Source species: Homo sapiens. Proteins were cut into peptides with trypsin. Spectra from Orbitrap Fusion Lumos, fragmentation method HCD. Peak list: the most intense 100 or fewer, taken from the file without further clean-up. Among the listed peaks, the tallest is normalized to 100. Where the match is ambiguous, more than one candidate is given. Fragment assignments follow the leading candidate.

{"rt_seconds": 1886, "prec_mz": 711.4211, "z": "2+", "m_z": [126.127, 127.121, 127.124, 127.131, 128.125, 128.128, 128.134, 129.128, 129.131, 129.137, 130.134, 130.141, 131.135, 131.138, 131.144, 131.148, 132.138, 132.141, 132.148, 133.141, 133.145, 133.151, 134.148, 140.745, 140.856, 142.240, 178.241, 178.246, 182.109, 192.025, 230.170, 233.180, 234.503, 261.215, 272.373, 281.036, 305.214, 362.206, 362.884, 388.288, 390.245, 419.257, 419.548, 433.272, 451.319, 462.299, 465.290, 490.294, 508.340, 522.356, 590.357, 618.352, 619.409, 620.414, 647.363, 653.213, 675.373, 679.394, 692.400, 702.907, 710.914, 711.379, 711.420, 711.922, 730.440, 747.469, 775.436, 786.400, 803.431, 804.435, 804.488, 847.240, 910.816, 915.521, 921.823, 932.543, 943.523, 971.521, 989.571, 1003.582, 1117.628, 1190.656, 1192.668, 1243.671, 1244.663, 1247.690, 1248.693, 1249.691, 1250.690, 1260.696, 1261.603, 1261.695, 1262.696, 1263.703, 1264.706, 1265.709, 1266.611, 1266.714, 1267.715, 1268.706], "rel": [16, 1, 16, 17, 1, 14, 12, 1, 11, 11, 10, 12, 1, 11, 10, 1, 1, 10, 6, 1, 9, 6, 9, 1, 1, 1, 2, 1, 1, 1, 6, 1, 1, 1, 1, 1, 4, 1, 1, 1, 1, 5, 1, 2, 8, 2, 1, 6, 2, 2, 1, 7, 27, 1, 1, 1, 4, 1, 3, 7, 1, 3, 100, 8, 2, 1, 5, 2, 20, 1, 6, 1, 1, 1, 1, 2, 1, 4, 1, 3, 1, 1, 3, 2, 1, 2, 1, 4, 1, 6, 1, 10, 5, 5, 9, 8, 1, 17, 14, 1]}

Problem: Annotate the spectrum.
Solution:
  126.127 tag reporter
  127.121 tag reporter
  127.124 tag reporter
  127.131 tag reporter
  128.125 tag reporter
  128.128 tag reporter
  128.134 tag reporter
  129.128 tag reporter
  129.131 tag reporter
  129.137 tag reporter
  130.134 tag reporter
  130.141 tag reporter
  131.135 tag reporter
  131.138 tag reporter
  131.144 tag reporter
  131.148 tag reporter
  132.138 tag reporter
  132.141 tag reporter
  132.148 tag reporter
  133.141 tag reporter
  133.145 tag reporter
  133.151 tag reporter
  134.148 tag reporter
  305.214 intact tag
  419.257 b1
  451.319 y1
  462.299 a2
  490.294 b2
  522.356 y2
  590.357 a3
  618.352 b3
  619.409 y3
  620.414 y3 isotope
  675.373 b4
  702.907 precursor-NH3 2+
  711.420 precursor 2+
  711.922 precursor 2+ isotope
  730.440 y4-NH3
  747.469 y4
  775.436 a5
  786.400 b5-NH3
  803.431 b5
  804.435 b5 isotope
  804.488 y5
  915.521 y6-NH3
  932.543 y6
  943.523 a7
  971.521 b7
  1003.582 y7

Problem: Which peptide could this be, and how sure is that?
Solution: (+304.21)-NAQGQPAK(+304.21) [99%]

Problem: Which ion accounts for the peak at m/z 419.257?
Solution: The m/z 419.257 peak is b1, meaning the first residue (N), charge 1+.

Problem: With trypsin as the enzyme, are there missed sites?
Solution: There are none.